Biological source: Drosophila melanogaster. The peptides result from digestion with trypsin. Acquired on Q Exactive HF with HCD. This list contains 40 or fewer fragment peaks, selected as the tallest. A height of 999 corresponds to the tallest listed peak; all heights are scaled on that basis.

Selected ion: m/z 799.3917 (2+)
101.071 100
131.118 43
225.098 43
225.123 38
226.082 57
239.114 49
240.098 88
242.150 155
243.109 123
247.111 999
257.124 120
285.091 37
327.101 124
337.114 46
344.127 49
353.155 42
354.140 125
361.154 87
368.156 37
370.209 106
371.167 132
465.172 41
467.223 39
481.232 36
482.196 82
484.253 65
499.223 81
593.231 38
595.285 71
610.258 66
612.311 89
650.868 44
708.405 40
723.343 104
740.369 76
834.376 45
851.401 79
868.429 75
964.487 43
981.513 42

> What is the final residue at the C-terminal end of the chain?
M, methionine.

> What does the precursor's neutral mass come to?
Evaluating 2 × (m/z − 1.00728) gives 1596.769 Da.

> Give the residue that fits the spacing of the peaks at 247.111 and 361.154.
The match is asparagine (N): gap 114.043, residue mass 114.043.

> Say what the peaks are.
247.111,y2
361.154,y3
242.150,b2
370.209,b3
484.253,b4
612.311,b5
740.369,b6
868.429,b7
981.513,b8
344.127,y3-NH3
225.123,b2-NH3
467.223,b4-NH3
595.285,b5-NH3
723.343,b6-NH3
851.401,b7-NH3
964.487,b8-NH3
243.109,int(QN)
257.124,int(QQ)
371.167,int(QQN)
101.071,Q immonium

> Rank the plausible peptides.
IQQNQQQIQQNPM - firm

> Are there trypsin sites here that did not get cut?
There are none.

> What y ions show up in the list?
y2 and y3.